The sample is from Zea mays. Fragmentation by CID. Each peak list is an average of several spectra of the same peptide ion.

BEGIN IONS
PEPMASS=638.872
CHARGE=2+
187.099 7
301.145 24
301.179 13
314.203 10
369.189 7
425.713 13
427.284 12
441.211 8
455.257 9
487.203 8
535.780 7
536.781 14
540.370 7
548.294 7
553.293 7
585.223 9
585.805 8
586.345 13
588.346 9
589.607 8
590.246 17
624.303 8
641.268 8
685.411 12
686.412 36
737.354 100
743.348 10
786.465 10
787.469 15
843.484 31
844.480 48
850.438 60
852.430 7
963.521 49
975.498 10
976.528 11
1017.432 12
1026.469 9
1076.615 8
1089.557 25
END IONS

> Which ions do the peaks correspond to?
441.211 y3 +HER | 737.354 y6 +PAQ | 369.189 y6^2 | 850.438 y7 +L | 425.713 y7^2 | 963.521 y8 +I | 1076.615 y9 +I | 314.203 b3 +SII | 427.284 b4 +I | 540.370 b5 +L | 586.345 y10-H2O^2

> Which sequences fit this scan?
SIIILPAQHER (99%)

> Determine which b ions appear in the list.
b3, b4 and b5.

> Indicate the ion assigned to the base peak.
At m/z 737.354 the ion is y6, which denotes the last 6 residues (PAQHER), charge 1+.